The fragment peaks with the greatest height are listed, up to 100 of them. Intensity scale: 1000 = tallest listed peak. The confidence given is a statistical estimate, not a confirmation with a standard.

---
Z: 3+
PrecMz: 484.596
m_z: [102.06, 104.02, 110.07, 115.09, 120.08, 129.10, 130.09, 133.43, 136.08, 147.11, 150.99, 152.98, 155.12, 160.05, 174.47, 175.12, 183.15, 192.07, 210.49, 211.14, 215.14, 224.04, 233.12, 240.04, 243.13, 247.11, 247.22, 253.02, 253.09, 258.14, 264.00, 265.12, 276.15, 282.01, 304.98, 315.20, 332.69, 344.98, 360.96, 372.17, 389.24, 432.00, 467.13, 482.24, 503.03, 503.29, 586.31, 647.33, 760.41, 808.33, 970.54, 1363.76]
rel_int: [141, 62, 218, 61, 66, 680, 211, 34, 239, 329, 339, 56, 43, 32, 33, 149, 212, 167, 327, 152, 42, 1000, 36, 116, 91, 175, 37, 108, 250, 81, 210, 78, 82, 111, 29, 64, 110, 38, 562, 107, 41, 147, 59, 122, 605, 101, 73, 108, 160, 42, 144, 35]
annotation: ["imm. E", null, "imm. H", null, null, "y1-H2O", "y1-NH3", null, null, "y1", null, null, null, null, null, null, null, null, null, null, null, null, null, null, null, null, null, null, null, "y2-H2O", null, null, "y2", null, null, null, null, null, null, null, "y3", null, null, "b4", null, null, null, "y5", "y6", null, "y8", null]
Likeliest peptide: TKDHPLIEELEK, very high
Theoretical neutral mass: 1450.7668 Da
Share of listed intensity explained: 27%
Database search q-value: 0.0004
Protein match: Uncharacterized protein YabN (yabN, P37556)
Residues: 36-47
Protein's organism: Bacillus subtilis
Order not fixed by the main ion series: T1-H4, P5-L6

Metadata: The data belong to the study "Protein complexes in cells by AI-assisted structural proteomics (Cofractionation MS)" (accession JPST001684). The sample derives from Bacillus subtilis subsp. subtilis str. 168. Sample details: strain: 168. Protease: trypsin. Measurements were performed with Q Exactive as the instrument.